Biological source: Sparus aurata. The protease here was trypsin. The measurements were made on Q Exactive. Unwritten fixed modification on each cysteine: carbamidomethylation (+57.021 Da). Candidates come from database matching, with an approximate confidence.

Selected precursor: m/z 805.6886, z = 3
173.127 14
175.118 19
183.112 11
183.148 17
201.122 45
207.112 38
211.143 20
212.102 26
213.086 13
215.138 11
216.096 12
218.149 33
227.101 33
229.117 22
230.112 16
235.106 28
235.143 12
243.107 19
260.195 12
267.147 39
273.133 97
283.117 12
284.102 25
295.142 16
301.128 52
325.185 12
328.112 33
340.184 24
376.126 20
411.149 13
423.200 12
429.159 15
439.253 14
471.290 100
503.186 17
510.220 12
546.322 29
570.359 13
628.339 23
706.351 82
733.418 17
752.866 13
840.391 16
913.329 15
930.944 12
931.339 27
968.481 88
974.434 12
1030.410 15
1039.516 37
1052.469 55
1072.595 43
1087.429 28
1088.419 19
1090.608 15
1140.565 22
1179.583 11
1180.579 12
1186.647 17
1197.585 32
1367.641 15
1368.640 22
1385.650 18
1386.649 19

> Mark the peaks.
218.149 = y2+; 546.322 = y5+; 706.351 = y6+; 968.481 = y8+; 1039.516 = y9+; 1140.565 = y10+; 1197.585 = y11+; 1385.650 = y13+; 301.128 = b2+; 503.186 = b4+; 931.339 = b8+; 1030.410 = b9+; 1087.429 = b10+; 201.122 = y2-NH3+; 1179.583 = y11-H2O+; 1367.641 = y13-H2O+; 283.117 = b2-H2O+; 284.102 = b2-NH3+; 913.329 = b8-H2O+; 273.133 = a2+; 207.112 = internal AY-CO; 212.102 = internal GTA-H2O; 213.086 = internal DP; 216.096 = internal SQ; 230.112 = internal GTA; 235.106 = internal AY; 328.112 = internal DPD; 376.126 = internal CSQ; 429.159 = internal PDDT; 1180.579 = y11-H2O+ isotope; 1368.640 = y13-H2O+ isotope; 1386.649 = y13+ isotope

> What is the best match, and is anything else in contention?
{"NWSDPDDTVGMGTAYVCSQIAK": "high, 99%"}
Looks chimeric with: FFQNPELYVPNLK [z=2] - 260.195 = y2+; 295.142 = b2+; 423.200 = b3+; 471.290 = y4+; 570.359 = y5+; 733.418 = y6+; 1072.595 = y9+; 1186.647 = y10+